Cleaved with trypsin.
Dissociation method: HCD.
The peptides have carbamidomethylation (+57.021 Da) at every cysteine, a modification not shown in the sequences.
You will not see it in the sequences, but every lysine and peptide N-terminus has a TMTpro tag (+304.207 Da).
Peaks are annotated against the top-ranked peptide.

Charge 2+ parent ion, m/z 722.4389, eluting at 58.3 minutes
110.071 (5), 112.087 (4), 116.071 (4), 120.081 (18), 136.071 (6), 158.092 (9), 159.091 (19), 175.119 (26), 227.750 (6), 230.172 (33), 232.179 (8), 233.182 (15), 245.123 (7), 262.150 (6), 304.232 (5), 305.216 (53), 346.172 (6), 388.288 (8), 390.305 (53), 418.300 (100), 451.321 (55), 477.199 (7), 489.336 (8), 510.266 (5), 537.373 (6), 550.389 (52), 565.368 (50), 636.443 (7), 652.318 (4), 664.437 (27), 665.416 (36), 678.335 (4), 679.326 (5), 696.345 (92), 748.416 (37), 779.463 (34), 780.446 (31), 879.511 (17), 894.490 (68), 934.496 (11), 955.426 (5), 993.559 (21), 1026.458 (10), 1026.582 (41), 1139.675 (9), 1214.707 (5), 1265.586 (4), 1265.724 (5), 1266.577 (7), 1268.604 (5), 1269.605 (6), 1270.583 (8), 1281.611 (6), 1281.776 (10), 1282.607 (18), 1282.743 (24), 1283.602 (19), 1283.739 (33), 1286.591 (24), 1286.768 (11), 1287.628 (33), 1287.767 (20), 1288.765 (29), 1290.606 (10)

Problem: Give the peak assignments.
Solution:
  451.321 y1 +K
  550.389 y2 +V
  665.416 y3 +D
  780.446 y4 +D
  879.511 y5 +V
  1026.582 y6 +F
  418.300 b1 +I
  565.368 b2 +F
  664.437 b3 +V
  779.463 b4 +D
  894.490 b5 +D
  993.559 b6 +V
  390.305 a1
  537.373 a2
  636.443 a3
  477.199 int FVDD
  120.081 imm(F)
  305.216 cleaved tag

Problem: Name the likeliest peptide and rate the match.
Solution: IFVDDVK (confident, 99%)